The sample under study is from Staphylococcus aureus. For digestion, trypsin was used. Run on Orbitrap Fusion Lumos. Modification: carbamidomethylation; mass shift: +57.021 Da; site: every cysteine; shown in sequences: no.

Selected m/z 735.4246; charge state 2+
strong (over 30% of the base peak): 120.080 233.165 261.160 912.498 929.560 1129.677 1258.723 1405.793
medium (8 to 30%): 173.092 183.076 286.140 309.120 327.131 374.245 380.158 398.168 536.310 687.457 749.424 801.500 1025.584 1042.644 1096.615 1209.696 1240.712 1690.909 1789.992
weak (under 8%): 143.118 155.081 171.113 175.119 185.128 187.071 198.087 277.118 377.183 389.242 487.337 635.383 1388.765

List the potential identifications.
1. FLLALYNVFIEK - secure

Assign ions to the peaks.
120.080 [imm. F], 233.165 [a2], 261.160 [b2], 374.245 [b3], 377.183 [int YNV], 389.242 [y3], 536.310 [y4], 635.383 [y5], 749.424 [y6], 912.498 [y7], 1025.584 [y8], 1096.615 [y9], 1209.696 [y10]

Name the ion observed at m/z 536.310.
m/z 536.310 is due to y4, that is, the last 4 residues (FIEK), charge 1+.

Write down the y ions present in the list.
y3, y4, y5, y6, y7, y8, y9 and y10.

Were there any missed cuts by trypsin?
Count: 0.

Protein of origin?
Succinate--CoA ligase [ADP-forming] subunit beta (sucC, P66871), residues 180 to 191.